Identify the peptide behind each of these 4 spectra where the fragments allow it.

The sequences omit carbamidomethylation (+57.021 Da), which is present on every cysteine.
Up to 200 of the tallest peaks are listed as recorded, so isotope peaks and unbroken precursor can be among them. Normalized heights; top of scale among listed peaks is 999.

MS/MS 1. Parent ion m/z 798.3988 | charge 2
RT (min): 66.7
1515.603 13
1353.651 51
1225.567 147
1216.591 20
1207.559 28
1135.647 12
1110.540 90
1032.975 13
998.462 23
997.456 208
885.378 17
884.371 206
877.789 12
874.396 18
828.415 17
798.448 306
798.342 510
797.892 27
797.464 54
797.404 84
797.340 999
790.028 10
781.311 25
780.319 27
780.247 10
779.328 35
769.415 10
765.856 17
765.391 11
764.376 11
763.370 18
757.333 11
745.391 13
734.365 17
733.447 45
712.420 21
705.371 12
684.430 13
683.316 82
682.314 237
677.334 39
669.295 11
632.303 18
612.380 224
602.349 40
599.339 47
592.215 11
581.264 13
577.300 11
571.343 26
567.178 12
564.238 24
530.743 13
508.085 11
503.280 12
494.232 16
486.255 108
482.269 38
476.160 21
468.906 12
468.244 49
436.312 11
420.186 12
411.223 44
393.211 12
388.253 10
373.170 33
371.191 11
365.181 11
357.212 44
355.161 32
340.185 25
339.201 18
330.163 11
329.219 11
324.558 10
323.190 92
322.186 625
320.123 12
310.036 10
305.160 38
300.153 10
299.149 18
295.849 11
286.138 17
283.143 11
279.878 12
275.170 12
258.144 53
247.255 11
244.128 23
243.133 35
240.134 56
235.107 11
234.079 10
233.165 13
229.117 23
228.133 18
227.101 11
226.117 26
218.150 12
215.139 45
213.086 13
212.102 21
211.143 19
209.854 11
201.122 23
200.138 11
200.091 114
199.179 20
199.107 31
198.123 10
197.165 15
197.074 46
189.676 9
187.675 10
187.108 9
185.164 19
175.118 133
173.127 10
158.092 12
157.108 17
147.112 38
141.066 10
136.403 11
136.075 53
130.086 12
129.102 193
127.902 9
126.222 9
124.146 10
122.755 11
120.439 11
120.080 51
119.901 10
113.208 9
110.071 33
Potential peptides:
1. LEKDIISDTSGDFR - 99%
Fragment matches: 175.118 (y1), 322.186 (y2), 494.232 (y4), 581.264 (y5), 682.314 (y6), 884.371 (y8), 997.456 (y9), 1110.540 (y10), 1225.567 (y11), 1353.651 (y12), 677.334 (y12 2+), 243.133 (b2), 486.255 (b4), 599.339 (b5), 712.420 (b6), 157.108 (y1-H2O), 158.092 (y1-NH3), 305.160 (y2-NH3), 420.186 (y3-NH3), 564.238 (y5-NH3), 779.328 (y7-H2O), 780.319 (y7-NH3), 1207.559 (y11-H2O), 468.244 (b4-H2O), 215.139 (a2), 571.343 (a5), 684.430 (a6), 173.127 (IS-CO internal), 201.122 (IS internal), 229.117 (DI internal), 240.134 (EK-H2O internal), 244.128 (KD internal), 258.144 (EK internal), 320.123 (GDF internal), 355.161 (EKD-H2O internal), 357.212 (KDI internal), 373.170 (EKD internal), 120.080 (Imm-F), 323.190 (y2 iso1), 683.316 (y6 iso1), 885.378 (y8 iso1), 998.462 (y9 iso1)

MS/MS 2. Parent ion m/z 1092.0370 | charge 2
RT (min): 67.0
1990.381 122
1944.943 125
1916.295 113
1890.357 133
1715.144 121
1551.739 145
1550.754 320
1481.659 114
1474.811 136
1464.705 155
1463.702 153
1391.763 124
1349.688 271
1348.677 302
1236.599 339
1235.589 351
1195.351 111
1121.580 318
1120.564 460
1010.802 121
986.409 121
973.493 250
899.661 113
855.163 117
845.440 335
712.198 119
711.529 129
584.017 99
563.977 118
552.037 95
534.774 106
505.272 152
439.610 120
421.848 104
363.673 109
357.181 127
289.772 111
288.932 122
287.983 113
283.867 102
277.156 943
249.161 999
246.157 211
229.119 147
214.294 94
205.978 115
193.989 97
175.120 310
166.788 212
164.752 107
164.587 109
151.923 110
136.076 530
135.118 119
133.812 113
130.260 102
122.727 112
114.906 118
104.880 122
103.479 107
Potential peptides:
1. YLLDQSDLDFQEELEVAR - 99%
Fragment matches: 175.120 (y1), 246.157 (y2), 845.440 (y7), 973.493 (y8), 1120.564 (y9), 1235.589 (y10), 1348.677 (y11), 1463.702 (y12), 1550.754 (y13), 277.156 (b2), 505.272 (b4), 249.161 (a2), 229.119 (LD internal), 357.181 (LDQ internal), 136.076 (Imm-Y), 1236.599 (y10 iso1), 1349.688 (y11 iso1), 1464.705 (y12 iso1)

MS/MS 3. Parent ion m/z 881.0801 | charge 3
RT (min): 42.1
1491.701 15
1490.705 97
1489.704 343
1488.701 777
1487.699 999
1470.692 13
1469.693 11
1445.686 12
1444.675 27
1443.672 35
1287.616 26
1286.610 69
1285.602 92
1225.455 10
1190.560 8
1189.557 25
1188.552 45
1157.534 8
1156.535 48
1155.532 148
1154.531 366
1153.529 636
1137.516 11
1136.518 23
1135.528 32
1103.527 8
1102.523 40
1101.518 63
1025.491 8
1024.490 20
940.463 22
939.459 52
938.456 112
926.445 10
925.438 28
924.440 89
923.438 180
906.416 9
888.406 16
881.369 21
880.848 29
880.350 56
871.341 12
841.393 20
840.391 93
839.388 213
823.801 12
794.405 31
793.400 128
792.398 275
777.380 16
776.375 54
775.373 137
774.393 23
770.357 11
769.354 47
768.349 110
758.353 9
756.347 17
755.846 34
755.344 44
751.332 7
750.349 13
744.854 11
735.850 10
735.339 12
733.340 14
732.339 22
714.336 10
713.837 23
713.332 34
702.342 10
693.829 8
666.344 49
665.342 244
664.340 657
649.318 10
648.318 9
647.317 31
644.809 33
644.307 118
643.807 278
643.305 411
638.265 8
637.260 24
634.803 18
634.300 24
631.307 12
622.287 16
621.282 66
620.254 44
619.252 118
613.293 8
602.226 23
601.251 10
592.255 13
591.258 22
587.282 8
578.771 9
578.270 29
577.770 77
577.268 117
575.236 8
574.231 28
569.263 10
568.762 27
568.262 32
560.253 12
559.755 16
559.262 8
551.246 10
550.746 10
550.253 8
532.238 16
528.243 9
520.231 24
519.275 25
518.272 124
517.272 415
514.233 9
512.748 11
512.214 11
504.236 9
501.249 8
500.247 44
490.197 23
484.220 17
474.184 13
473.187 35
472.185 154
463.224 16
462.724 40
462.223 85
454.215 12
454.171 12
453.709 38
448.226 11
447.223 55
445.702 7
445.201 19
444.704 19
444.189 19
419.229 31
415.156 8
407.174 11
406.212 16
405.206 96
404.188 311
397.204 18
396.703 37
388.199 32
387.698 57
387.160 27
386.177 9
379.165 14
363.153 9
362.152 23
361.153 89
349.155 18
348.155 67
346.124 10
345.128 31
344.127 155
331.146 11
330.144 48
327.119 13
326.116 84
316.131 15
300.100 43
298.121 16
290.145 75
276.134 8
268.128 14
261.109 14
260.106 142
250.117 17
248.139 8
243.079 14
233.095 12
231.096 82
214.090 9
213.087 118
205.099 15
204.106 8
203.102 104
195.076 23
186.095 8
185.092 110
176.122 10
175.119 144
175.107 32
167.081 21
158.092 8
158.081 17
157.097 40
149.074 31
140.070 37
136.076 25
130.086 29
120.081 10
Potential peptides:
1. [Carbamyl]-EIIANDQGNRTTPSYVAFTDTER - 65%
2. [Carbamyl]-EILANDQGNRTTPSYVAFTDTER - 25%
Fragment matches, assuming the first: 175.119 (y1), 405.206 (y3), 520.231 (y4), 621.282 (y5), 768.349 (y6), 839.388 (y7), 938.456 (y8), 1101.518 (y9), 1188.552 (y10), 1285.602 (y11), 643.305 (y11 2+), 693.829 (y12 2+), 1487.699 (y13), 158.092 (y1-NH3), 634.300 (y11-H2O 2+), 1469.693 (y13-H2O), 268.128 (b2-H2O), 330.144 (PSY-H2O internal), 346.124 (DTE internal), 348.155 (PSY internal), 415.156 (NDQG internal), 419.229 (VAFT internal), 447.223 (PSYV internal), 120.081 (Imm-F), 136.076 (Imm-Y), 176.122 (y1 iso1), 331.146 (PSY-H2O internal iso1), 349.155 (PSY internal iso1), 406.212 (y3 iso1), 448.226 (PSYV internal iso1), 622.287 (y5 iso1), 634.803 (y11-H2O 2+ iso1), 643.807 (y11 2+ iso1), 644.307 (y11 2+ iso2), 644.809 (y11 2+ iso3), 769.354 (y6 iso1), 770.357 (y6 iso2), 840.391 (y7 iso1), 841.393 (y7 iso2), 939.459 (y8 iso1), 940.463 (y8 iso2), 1102.523 (y9 iso1), 1103.527 (y9 iso2), 1189.557 (y10 iso1), 1190.560 (y10 iso2), 1286.610 (y11 iso1), 1287.616 (y11 iso2), 1470.692 (y13-H2O iso1), 1488.701 (y13 iso1), 1489.704 (y13 iso2), 1490.705 (y13 iso3)

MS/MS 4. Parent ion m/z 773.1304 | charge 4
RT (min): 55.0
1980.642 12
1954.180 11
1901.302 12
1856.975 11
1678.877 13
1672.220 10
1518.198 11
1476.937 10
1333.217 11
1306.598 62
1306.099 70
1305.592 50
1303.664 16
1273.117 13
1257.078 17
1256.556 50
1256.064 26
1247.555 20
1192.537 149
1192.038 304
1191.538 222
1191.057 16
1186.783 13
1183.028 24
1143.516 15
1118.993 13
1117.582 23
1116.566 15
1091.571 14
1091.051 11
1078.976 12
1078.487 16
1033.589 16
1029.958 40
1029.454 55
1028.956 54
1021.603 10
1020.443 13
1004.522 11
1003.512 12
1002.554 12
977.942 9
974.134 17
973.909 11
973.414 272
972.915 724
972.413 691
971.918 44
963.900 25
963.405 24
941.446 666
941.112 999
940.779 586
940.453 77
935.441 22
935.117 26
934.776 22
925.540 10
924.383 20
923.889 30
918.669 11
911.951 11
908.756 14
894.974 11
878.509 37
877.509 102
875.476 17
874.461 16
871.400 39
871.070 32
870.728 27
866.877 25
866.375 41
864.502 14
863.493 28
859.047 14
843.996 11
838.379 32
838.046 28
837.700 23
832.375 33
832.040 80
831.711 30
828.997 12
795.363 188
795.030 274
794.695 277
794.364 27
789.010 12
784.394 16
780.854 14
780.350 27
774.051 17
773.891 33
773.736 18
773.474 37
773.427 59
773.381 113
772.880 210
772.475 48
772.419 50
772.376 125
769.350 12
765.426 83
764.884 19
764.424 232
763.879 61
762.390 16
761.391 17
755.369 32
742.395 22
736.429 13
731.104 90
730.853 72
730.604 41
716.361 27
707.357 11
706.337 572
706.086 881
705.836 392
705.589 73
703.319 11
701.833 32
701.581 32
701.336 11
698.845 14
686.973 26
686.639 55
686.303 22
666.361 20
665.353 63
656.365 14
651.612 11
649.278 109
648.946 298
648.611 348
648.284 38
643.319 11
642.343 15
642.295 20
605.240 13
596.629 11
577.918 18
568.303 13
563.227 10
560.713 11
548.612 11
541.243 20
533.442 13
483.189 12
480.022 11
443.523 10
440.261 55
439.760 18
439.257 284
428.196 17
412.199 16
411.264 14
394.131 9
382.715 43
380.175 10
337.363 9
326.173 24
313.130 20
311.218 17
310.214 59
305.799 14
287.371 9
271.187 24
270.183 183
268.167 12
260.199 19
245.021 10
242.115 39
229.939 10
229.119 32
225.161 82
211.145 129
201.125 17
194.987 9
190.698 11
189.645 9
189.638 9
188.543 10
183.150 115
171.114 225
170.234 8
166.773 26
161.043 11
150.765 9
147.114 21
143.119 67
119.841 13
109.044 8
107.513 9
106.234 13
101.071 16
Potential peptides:
1. GLVPIVEPEVIPDGDHDLEHCQ[Deamidated]YVTEK - 90%
Fragment matches: 147.114 (y1), 780.350 (y12 2+), 866.375 (y14 2+), 577.918 (y14 3+), 923.889 (y15 2+), 972.413 (y16 2+), 648.611 (y16 3+), 1028.956 (y17 2+), 686.303 (y17 3+), 1078.487 (y18 2+), 1191.538 (y20 2+), 794.695 (y20 3+), 1256.064 (y21 2+), 1305.592 (y22 2+), 870.728 (y22 3+), 940.779 (y24 3+), 705.836 (y24 4+), 730.604 (y25 4+), 171.114 (b2), 270.183 (b3), 963.405 (y16-H2O 2+), 1020.443 (y17-NH3 2+), 1183.028 (y20-NH3 2+), 1247.555 (y21-NH3 2+), 143.119 (a2), 310.214 (LVP internal), 326.173 (VEP internal), 439.257 (PIVE internal), 665.353 (PIVEPE internal), 271.187 (b3 iso1), 311.218 (LVP internal iso1), 440.261 (PIVE internal iso1), 648.946 (y16 3+ iso1), 649.278 (y16 3+ iso2), 666.361 (PIVEPE internal iso1), 686.639 (y17 3+ iso1), 686.973 (y17 3+ iso2), 706.086 (y24 4+ iso1), 706.337 (y24 4+ iso2), 730.853 (y25 4+ iso1), 731.104 (y25 4+ iso2), 780.854 (y12 2+ iso1), 795.030 (y20 3+ iso1), 795.363 (y20 3+ iso2), 866.877 (y14 2+ iso1), 871.070 (y22 3+ iso1), 871.400 (y22 3+ iso2), 924.383 (y15 2+ iso1), 941.112 (y24 3+ iso1), 941.446 (y24 3+ iso2), 963.900 (y16-H2O 2+ iso1), 972.915 (y16 2+ iso1), 973.414 (y16 2+ iso2), 973.909 (y16 2+ iso3), 1029.454 (y17 2+ iso1), 1029.958 (y17 2+ iso2), 1192.038 (y20 2+ iso1), 1192.537 (y20 2+ iso2), 1256.556 (y21 2+ iso1), 1306.099 (y22 2+ iso1), 1306.598 (y22 2+ iso2)

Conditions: Sampled organism(s): Homo sapiens. The peptide ions were fragmented by HCD.